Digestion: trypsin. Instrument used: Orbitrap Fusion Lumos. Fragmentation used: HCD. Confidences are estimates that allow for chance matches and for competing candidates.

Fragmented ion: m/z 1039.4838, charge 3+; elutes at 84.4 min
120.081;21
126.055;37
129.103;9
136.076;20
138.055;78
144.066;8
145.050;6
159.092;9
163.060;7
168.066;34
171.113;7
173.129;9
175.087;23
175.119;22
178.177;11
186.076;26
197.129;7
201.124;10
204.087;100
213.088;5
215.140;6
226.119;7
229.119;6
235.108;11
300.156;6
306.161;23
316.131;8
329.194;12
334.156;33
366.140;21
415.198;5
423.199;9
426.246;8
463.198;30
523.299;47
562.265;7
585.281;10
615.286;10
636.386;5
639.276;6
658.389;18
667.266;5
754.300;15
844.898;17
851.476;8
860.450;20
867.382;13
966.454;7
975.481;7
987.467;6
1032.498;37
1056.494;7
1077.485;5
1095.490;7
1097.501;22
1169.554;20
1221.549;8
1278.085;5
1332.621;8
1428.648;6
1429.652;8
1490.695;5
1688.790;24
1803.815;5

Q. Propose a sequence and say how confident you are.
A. FWEVISDEHGIDPTGTYHGDSDLQLER (99%)

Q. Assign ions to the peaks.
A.
175.119,y1
658.389,y5
860.450,y7
975.481,y8
1032.498,y9
1169.554,y10
585.281,y10++
1332.621,y11
1490.695,y13
1688.790,y15
844.898,y15++
1803.815,y16
987.467,y18++
1221.549,y22++
1278.085,y23++
334.156,b2
463.198,b3
562.265,b4
1428.648,b12
306.161,a2
415.198,int WEV
423.199,int HGID
120.081,F immonium
136.076,Y immonium
159.092,W immonium
1429.652,b12 isotope

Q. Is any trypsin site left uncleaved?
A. Count: 0.

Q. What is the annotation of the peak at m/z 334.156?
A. The peak at m/z 334.156 is b2: the first 2 residues (FW), charge 1+.